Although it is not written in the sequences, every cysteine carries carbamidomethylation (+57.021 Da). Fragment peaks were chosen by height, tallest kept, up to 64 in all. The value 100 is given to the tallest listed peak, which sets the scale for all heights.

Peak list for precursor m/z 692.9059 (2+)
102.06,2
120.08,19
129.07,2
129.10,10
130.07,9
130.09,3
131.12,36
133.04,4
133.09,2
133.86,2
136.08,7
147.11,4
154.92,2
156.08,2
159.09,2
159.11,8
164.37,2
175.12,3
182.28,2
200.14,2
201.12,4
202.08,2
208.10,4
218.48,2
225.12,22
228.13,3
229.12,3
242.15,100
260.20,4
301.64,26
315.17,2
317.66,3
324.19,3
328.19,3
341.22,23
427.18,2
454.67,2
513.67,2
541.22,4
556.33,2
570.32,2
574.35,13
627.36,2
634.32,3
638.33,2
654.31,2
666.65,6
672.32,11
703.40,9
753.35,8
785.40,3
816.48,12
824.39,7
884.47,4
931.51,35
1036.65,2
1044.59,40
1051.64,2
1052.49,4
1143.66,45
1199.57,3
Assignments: 102.06 -> imm. E, 129.10 -> y1-H2O, 130.09 -> y1-NH3, 147.11 -> y1, 200.14 -> int(QV-CO), 201.12 -> int(LD-CO), 202.08 -> int(SN), 225.12 -> b2-NH3, 228.13 -> int(QV), 229.12 -> int(LD), 242.15 -> b2, 260.20 -> y2, 315.17 -> int(SNL), 324.19 -> b3-NH3, 328.19 -> int(VLD), 341.22 -> b3, 574.35 -> y5, 627.36 -> y11-H2O²⁺, 703.40 -> y6, 816.48 -> y7, 931.51 -> y8, 1044.59 -> y9, 1143.66 -> y10
Sequence: LQVLDIESNLIK
Assignment confidence: 99%
Mods: none; Molecular formula: C62H109N15O20; Calculated monoisotopic mass: 1383.7973 Da; Explained intensity: 62%; Protein: LRRNT domain-containing protein (XELAEV_18025287mg, A0A974D0J6); Position in protein: 566-577; Species: Xenopus laevis; Neutral mass: 1383.797 Da

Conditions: Sample from Xenopus laevis. Sample conditions: material: calvaria bone (frontoparietal); time: stage NF60 (metamorphic tadpole). Cleaved with trypsin. MS/MS acquired on Q Exactive HF-X. Multiply charged fragments may be listed at their singly charged m/z, since the data were charge-deconvoluted.